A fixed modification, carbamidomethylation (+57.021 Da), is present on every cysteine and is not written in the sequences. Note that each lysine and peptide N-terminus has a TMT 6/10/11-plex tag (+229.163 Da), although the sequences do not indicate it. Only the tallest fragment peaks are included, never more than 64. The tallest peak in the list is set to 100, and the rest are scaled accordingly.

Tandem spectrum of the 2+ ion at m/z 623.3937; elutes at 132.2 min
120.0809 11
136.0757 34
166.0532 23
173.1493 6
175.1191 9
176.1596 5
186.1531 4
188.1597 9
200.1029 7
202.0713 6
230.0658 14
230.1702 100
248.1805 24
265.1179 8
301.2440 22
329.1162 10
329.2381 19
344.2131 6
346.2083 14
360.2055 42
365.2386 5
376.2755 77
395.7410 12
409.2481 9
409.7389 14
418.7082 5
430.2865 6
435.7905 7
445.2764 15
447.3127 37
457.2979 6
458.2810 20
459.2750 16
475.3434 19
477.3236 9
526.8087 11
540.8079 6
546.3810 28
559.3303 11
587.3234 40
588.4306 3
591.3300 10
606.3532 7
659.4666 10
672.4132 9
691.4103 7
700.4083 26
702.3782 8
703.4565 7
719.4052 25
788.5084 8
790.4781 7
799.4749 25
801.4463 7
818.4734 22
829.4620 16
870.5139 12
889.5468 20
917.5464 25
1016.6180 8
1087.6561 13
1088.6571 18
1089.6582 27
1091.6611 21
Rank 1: VEEIVAK (uncertain) / VEELVAK (outside chance)
Annotated peaks under the best match:
- whole tag, 230.1702
- a1, 301.2440
- b1, 329.2381
- y1, 376.2755
- a2, 430.2865
- y2, 447.3127
- b2, 458.2810
- y6(2+), 459.2750
- y3, 546.3810
- a3, 559.3303
- b3, 587.3234
- y4, 659.4666
- a4, 672.4132
- b4, 700.4083
- y5, 788.5084
- b5, 799.4749
- b6, 870.5139
- y6, 917.5464

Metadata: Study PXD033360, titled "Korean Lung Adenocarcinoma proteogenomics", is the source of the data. The sample analysed here came from Homo sapiens. Experimental condition: material: lung tissue; clinical group: never-smoker lung adenocarcinoma without EGFR or ALK alteration; extract: tryptic peptides, high-pH reversed-phase fraction, global proteome; fraction: 17. Digested with trypsin. Setup: Q Exactive, HCD.